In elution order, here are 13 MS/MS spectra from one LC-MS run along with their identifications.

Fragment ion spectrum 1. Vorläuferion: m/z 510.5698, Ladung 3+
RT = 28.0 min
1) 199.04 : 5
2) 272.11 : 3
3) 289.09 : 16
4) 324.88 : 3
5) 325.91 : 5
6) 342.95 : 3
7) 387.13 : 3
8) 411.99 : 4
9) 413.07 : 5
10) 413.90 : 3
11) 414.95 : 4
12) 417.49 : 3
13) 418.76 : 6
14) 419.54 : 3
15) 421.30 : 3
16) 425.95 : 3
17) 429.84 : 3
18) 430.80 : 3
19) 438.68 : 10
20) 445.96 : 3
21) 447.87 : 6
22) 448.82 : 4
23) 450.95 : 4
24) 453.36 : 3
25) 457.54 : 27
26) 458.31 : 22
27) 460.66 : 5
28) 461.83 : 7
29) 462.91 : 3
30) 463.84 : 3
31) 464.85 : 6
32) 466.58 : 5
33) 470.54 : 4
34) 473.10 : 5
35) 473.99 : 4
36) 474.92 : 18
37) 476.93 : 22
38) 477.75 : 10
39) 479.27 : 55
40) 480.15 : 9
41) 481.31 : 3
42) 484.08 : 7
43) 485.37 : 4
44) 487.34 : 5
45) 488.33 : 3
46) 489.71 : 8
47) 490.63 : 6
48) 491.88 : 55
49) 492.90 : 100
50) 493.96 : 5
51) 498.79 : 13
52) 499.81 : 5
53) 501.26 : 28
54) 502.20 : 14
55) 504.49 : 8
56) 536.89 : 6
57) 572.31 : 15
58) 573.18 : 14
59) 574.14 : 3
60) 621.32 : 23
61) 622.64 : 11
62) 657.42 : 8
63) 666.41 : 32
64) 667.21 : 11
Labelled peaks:
  289.09 y2 +NR
  479.27 y8 2+
  572.31 y10 2+ +AD
  622.64 y11 2+ +T
  666.41 y12 2+ +S
  476.93 y13 3+ +P
  199.04 b2 +TP
  621.32 b12 2+
Peptide matches: {"TPSTADPC[Carbamidomethyl]APKDNR": 0.98}

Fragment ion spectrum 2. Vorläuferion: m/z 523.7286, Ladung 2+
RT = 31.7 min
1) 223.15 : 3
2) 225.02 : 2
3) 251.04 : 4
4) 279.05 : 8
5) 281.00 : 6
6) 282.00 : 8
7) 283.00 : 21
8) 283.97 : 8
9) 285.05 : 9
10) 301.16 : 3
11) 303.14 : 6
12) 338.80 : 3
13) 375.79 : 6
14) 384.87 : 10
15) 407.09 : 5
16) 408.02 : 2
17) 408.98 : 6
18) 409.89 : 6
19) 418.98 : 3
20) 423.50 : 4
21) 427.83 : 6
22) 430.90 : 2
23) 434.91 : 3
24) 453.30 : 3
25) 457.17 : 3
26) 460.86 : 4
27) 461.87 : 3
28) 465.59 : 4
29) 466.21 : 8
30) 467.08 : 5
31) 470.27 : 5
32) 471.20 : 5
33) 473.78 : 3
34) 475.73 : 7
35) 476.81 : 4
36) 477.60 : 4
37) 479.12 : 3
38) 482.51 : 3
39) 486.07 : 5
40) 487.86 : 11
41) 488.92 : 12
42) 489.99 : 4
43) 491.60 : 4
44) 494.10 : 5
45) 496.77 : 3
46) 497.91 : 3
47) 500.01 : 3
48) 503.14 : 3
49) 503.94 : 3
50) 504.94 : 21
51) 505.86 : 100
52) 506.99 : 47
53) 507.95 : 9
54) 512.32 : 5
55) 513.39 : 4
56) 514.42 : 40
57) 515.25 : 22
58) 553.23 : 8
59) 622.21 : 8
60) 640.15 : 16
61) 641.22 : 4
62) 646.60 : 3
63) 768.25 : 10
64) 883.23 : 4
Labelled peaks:
  303.14 y3 +AGR
  466.21 y4 +Y
  553.23 y5 +S
  640.15 y6 +S
  768.25 y7 +Q
  384.87 y7 2+
  279.05 b2 +YD
  407.09 b3 +Q
  494.10 b4 +S
  285.05 y3-H2O
  622.21 y6-H2O
  251.04 a2
  514.42 precursor-H2O 2+
  641.22 y6 M+1
Peptide matches: {"YDQSSYAGR": 0.99}

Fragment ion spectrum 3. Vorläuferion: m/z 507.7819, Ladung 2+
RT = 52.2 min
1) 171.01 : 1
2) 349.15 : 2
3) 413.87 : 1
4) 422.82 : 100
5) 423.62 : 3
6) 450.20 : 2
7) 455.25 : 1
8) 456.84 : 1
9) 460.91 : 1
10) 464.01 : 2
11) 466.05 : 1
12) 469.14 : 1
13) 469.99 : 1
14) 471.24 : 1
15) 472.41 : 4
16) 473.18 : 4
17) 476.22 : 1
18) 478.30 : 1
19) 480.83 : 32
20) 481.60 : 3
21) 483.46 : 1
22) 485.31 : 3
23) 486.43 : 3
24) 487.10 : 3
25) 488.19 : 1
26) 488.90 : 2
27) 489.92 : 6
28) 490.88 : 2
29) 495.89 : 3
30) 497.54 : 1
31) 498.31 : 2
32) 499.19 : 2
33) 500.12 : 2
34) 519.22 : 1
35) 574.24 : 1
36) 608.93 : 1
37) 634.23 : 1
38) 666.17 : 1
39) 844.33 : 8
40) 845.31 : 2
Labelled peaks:
  844.33 y8
  422.82 y8 2+
  845.31 y8 M+1
Peptide matches: {"VAPIDGLSSR": 0.90}

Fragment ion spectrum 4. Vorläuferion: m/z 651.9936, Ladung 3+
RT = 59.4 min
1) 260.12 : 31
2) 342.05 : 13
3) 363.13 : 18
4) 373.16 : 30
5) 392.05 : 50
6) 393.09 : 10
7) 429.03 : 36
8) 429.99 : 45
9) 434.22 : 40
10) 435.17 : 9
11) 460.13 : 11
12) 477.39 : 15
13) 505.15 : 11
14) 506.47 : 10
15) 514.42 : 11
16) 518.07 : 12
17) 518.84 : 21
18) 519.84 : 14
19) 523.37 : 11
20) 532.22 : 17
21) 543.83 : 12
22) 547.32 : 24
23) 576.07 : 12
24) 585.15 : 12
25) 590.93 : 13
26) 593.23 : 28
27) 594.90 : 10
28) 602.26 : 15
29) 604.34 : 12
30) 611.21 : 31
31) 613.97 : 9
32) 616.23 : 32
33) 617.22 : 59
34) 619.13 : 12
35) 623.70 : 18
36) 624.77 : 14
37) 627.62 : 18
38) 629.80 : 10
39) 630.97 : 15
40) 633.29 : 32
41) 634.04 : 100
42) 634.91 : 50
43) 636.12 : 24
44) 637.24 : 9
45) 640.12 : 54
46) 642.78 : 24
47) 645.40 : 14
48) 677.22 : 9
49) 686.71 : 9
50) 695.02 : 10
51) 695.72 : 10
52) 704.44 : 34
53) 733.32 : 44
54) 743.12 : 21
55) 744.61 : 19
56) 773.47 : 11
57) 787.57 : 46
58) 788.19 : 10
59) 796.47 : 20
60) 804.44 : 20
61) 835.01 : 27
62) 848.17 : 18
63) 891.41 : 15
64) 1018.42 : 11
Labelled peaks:
  363.13 y3 +TSR
  434.22 y4 +A
  547.32 y5 +L
  733.32 y7 +VS
  804.44 y8 +A
  891.41 y9 +S
  532.22 b9 2+
  576.07 b10 2+ +S
  611.21 b11 2+ +A
  704.44 b13 2+ +VS
  796.47 b15 2+ +LA
  523.37 b9-H2O 2+
  787.57 b15-H2O 2+
  435.17 y4 M+1
Peptide matches: {"EGKYPQC[Carbamidomethyl]SLSAVSLATSR": 0.90}

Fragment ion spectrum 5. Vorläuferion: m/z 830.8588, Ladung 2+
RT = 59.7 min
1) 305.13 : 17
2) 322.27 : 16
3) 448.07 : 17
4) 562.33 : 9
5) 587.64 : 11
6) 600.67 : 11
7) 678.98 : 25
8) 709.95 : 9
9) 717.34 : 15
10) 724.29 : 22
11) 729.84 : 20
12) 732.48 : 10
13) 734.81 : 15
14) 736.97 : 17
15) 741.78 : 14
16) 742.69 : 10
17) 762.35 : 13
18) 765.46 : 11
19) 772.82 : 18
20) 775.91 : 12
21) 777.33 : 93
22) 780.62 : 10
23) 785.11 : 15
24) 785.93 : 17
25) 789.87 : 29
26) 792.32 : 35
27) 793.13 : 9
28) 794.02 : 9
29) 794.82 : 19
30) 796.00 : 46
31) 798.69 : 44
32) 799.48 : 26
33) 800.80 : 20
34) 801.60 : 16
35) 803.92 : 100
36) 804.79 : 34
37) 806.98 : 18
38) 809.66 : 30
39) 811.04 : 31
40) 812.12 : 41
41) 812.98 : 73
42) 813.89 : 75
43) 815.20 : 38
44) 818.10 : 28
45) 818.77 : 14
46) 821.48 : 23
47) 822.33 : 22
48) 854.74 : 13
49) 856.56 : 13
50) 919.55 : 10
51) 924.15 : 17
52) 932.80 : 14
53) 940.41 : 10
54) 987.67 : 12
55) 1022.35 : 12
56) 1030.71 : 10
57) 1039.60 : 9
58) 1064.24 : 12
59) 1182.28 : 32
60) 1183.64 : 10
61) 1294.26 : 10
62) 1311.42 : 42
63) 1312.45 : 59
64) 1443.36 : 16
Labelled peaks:
  448.07 y4
  724.29 y6 +YL
  940.41 y8 +SE
  1182.28 y10 +QN
  1311.42 y11 +E
  1443.36 b11
Peptide matches: {"WYEQNSEYLDDAK": 0.90}

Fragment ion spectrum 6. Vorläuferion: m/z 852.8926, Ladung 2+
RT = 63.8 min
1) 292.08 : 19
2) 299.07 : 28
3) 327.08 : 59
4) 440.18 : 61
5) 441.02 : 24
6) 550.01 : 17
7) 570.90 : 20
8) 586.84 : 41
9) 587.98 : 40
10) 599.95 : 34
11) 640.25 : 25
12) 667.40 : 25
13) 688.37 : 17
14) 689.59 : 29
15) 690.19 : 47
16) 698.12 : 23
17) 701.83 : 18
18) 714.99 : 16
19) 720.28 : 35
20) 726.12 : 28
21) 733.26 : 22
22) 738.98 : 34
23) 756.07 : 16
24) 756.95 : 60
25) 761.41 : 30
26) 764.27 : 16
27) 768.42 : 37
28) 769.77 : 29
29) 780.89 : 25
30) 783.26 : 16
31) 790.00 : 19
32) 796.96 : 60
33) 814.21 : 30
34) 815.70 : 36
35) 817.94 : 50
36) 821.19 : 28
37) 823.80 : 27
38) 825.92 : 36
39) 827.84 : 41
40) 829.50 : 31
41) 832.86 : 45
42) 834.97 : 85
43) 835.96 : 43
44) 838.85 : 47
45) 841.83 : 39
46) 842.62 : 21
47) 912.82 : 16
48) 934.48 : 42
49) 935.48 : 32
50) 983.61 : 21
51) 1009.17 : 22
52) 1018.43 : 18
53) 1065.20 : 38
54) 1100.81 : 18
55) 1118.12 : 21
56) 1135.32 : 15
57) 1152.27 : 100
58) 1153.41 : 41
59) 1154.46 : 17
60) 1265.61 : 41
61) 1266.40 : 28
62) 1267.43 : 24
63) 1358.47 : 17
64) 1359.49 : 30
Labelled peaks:
  720.28 y6
  821.19 y7 +T
  1065.20 y9 +DE
  1152.27 y10 +S
  1265.61 y11 +L
  690.19 y12 2+ +I
  327.08 b2 +YY
  440.18 b3 +I
  640.25 b5 +LS
  1358.47 b11
  1135.32 y10-NH3
  299.07 a2
  441.02 b3 M+1
  1153.41 y10 M+1
Peptide matches: {"YYILSDETC[Carbamidomethyl]NVEAK": 0.99}

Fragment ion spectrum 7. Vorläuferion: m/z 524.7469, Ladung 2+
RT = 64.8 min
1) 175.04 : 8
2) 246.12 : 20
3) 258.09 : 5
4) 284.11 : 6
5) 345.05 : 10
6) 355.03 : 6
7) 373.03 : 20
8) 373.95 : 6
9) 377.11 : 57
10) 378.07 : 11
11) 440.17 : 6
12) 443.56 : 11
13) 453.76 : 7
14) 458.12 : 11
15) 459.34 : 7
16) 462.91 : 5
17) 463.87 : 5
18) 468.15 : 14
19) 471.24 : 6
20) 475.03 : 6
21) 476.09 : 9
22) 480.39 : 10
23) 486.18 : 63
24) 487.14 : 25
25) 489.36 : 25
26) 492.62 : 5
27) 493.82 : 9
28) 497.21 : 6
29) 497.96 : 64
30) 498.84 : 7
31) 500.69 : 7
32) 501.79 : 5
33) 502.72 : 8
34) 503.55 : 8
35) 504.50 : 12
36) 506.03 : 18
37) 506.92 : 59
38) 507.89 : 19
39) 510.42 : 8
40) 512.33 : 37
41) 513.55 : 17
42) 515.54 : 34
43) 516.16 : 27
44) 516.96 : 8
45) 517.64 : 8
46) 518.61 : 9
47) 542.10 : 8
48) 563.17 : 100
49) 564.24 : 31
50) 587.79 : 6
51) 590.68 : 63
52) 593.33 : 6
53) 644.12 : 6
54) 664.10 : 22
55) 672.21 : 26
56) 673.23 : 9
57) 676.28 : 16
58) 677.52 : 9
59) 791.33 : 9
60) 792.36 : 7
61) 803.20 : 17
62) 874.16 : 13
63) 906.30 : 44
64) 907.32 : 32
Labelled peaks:
  175.04 y1 +R
  246.12 y2 +A
  377.11 y3 +M
  563.17 y4 +W
  676.28 y5 +L
  791.33 y6 +D
  906.30 y7 +D
  453.76 y7 2+
  489.36 y8 2+ +A
  258.09 b3 +AAD
  373.03 b4 +D
  486.18 b5 +L
  672.21 b6 +W
  803.20 b7 +M
  874.16 b8 +A
  355.03 b4-H2O
  468.15 b5-H2O
  345.05 a4
  458.12 a5
  644.12 a6
  515.54 precursor-H2O 2+
  373.95 b4 M+1
  378.07 y3 M+1
  487.14 b5 M+1
  564.24 y4 M+1
  673.23 b6 M+1
  907.32 y7 M+1
Peptide matches: {"AADDLWMAR": 0.99}

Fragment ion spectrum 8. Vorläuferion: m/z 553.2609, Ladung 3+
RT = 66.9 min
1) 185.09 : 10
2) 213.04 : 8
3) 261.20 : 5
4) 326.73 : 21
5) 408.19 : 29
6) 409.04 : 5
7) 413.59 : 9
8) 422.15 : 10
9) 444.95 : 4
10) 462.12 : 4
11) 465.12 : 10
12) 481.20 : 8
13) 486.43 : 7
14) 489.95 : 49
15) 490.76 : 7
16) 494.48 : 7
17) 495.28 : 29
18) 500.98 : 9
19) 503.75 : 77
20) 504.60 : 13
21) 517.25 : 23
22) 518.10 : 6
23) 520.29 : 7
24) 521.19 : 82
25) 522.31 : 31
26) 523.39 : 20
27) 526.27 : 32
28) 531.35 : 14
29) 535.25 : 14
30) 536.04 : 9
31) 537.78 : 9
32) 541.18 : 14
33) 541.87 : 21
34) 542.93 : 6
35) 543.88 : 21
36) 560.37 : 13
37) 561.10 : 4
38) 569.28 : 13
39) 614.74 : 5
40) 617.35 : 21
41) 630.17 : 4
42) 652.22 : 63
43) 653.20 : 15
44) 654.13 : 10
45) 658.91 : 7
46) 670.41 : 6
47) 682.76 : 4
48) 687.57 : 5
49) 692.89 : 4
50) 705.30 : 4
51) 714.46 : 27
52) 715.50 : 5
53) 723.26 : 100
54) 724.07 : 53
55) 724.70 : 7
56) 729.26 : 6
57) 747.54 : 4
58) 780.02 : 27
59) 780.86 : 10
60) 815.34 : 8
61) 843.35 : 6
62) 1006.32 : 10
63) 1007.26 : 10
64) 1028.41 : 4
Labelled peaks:
  521.19 y4
  261.20 y4 2+
  652.22 y5 +M
  326.73 y5 2+
  815.34 y6 +Y
  465.12 y7 2+ +N
  500.98 b4
  729.26 b6 +ID
  843.35 b7 +N
  422.15 b7 2+
  1006.32 b8 +Y
  503.75 b8 2+
  569.28 b9 2+ +M
  670.41 y11-H2O 2+
  560.37 b9-H2O 2+
  408.19 y3 or y6 2+
  522.31 y4 M+1
  653.20 y5 M+1
Peptide matches: {"YHSIIDNYMIC[Carbamidomethyl]TK": 0.99}

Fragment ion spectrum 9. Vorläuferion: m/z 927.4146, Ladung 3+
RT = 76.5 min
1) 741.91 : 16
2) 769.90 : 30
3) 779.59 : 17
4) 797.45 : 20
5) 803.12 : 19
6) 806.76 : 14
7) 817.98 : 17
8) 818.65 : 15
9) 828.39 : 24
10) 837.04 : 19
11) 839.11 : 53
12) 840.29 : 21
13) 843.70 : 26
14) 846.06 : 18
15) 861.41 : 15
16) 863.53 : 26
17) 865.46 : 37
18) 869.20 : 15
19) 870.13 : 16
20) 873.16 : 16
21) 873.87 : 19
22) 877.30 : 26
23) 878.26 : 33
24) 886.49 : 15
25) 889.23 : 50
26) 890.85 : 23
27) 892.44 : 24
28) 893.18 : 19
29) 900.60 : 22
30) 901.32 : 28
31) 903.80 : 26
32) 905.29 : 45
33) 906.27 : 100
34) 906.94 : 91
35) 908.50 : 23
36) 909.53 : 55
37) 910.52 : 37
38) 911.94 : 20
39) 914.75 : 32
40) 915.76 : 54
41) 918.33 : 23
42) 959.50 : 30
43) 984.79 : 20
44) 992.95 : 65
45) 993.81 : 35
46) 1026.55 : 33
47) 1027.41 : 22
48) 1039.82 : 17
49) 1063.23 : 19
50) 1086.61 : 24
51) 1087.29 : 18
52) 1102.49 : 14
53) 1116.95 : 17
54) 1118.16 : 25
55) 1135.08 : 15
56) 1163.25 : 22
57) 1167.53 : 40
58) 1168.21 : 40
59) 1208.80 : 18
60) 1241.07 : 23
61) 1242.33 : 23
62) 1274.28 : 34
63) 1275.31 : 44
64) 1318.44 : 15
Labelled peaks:
  863.53 y8
  1026.55 y9 +Y
  818.65 y14 2+
  992.95 y17 2+ +HPD
  1167.53 y19 2+ +YW
  1241.07 y20 2+ +M[Oxidation]
  865.46 y21 3+ +I
  889.23 y22 3+ +A
  878.26 b14 2+
  959.50 b15 2+ +Y
  1274.28 b21 2+
  1027.41 y9 M+1
Peptide matches: {"DAIM[Oxidation]YWHPDLTEEHYC[Carbamidomethyl]VGALESK": 0.90}

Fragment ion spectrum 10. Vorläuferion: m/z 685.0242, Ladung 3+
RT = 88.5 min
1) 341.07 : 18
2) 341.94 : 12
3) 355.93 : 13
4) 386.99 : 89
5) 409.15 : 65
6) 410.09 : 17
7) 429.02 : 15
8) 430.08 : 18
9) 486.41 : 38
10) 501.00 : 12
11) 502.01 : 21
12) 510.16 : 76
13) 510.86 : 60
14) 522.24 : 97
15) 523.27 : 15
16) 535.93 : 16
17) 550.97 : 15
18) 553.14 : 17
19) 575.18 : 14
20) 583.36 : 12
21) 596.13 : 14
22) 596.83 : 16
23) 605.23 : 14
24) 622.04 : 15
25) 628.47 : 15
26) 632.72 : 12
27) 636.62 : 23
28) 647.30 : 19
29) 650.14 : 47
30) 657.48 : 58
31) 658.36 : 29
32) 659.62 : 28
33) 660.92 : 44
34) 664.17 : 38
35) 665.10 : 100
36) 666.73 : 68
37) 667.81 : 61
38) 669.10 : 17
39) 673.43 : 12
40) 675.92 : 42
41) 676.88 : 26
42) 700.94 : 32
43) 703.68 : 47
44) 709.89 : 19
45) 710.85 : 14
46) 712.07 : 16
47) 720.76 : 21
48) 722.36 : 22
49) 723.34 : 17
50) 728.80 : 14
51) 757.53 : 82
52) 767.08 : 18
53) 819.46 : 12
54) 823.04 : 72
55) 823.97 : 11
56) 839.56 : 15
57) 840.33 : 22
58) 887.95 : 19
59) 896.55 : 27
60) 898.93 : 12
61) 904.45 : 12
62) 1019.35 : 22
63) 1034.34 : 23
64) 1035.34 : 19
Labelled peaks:
  409.15 y3 +YAR
  522.24 y4 +L
  722.36 y6 +SI
  510.16 y9 2+ +PSL
  675.92 y12 2+ +DSE
  1034.34 b9
  666.73 b12 2+ +PSL
  709.89 b13 2+ +S
  823.04 b15 2+ +IL
  657.48 b12-H2O 2+
  700.94 b13-H2O 2+
  757.53 b14-H2O 2+
  904.45 b16 2+ or y8-H2O
  410.09 y3 M+1
  523.27 y4 M+1
  1035.34 b9 M+1
Peptide matches: {"FLSQNIDSEPSLSILYAR": 0.90}

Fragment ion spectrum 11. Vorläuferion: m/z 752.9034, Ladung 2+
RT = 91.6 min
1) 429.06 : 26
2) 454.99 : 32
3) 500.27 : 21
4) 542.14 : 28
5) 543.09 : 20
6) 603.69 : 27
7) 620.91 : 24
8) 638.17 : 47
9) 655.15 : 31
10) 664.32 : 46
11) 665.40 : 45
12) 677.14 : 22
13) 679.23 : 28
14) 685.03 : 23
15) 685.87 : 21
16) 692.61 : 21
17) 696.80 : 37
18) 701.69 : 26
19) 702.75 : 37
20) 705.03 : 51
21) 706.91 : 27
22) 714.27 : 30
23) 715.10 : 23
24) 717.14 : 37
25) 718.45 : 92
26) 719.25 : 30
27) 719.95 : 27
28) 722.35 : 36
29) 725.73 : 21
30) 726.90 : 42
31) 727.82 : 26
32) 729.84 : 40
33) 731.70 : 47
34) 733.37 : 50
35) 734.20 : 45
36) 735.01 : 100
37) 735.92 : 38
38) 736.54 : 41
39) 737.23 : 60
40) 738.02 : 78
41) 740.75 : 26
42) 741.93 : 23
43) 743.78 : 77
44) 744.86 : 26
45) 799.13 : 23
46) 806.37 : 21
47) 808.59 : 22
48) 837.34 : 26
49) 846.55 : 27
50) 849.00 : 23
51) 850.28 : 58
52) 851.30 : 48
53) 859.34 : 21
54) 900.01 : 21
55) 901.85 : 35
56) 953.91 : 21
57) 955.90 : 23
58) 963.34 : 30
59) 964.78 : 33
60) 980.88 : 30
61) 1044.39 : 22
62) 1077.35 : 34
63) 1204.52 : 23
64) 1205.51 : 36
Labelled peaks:
  664.32 y6
  850.28 y8 +VS
  963.34 y9 +L
  1204.52 y11 +QL
  429.06 b3 +NWQ
  542.14 b4 +L
  743.78 precursor-H2O 2+
Peptide matches: {"NWQLLVSTLTSDK": 0.90}

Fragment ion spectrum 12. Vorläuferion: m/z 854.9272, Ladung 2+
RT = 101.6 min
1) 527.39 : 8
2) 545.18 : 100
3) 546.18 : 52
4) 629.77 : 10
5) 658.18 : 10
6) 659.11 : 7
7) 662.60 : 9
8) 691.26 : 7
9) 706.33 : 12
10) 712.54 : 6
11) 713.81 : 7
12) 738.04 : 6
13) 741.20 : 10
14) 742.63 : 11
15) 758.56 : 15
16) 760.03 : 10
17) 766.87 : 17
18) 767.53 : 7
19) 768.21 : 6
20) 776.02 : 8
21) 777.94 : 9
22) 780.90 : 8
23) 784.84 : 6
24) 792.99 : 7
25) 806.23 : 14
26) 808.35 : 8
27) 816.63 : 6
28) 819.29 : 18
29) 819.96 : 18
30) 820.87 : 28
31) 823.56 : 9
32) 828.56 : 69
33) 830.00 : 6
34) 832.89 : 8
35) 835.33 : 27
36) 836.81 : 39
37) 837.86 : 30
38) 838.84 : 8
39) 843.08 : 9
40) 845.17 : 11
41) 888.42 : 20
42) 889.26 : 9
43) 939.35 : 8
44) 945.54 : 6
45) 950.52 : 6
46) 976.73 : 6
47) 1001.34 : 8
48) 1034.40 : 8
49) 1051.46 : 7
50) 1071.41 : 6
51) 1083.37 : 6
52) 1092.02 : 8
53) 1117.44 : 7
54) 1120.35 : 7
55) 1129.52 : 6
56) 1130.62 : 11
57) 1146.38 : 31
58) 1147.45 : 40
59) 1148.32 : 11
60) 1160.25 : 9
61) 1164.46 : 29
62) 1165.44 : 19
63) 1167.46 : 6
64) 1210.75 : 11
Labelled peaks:
  545.18 y4
  658.18 y5 +I
  888.42 y7 +ET
  1001.34 y8 +I
  950.52 b7
  1051.46 b8 +T
  1164.46 b9 +I
  691.26 b5-NH3
  1034.40 b8-NH3
  1146.38 b9-H2O
  1147.45 b9-NH3
  889.26 y7 M+1
  1148.32 b9-NH3 M+1
  1165.44 b9 M+1
Peptide matches: {"MYWLNIETIPWSR": 0.90}

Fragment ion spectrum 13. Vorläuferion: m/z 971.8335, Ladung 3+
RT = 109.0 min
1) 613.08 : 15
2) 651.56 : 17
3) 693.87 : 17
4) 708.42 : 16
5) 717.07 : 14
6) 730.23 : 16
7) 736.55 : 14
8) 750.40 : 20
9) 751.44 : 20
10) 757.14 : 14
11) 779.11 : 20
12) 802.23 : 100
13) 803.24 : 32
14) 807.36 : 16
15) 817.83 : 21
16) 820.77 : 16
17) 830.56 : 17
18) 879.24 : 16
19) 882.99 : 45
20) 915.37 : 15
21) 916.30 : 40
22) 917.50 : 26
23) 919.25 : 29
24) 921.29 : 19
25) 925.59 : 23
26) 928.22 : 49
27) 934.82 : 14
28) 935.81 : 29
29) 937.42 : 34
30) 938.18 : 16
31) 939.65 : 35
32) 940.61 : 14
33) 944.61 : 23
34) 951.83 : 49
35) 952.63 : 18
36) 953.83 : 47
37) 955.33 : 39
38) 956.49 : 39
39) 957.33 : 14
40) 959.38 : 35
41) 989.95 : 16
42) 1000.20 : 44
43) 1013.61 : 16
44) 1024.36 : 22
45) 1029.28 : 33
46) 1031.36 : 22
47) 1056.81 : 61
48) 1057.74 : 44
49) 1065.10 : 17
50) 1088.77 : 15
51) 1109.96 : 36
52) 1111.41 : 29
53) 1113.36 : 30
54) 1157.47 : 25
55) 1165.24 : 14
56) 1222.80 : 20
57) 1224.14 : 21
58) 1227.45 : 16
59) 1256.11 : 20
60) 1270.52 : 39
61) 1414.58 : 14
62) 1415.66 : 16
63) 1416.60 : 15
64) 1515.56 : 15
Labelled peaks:
  802.23 y7
  915.37 y8 +L
  1029.28 y9 +N
  1157.47 y10 +Q
  1270.52 y11 +I
  750.40 y13 2+ +TQ
  807.36 y14 2+ +I
  1013.61 y18 2+
  730.23 b7
  651.56 b13 2+
  1414.58 b14 +I
  1515.56 b15 +T
  879.24 b17 2+ +QI
  1000.20 b19 2+ +QN
  1056.81 b20 2+ +L
  1227.45 b23 2+ +PNM
  613.08 b6-H2O
  803.24 y7 M+1
  1415.66 b14 M+1
Peptide matches: {"MVQNSAVGTLSNVITQIQNLPNMDLGR": 0.90}

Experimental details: Sample: Pieris rapae rapae. Sample details: health: wild-caught adult male. The proteins had been digested by trypsin. Peptides were fragmented with CID and the spectra were recorded on Orbitrap Fusion Lumos. Fragment tolerance: 0.5 m/z.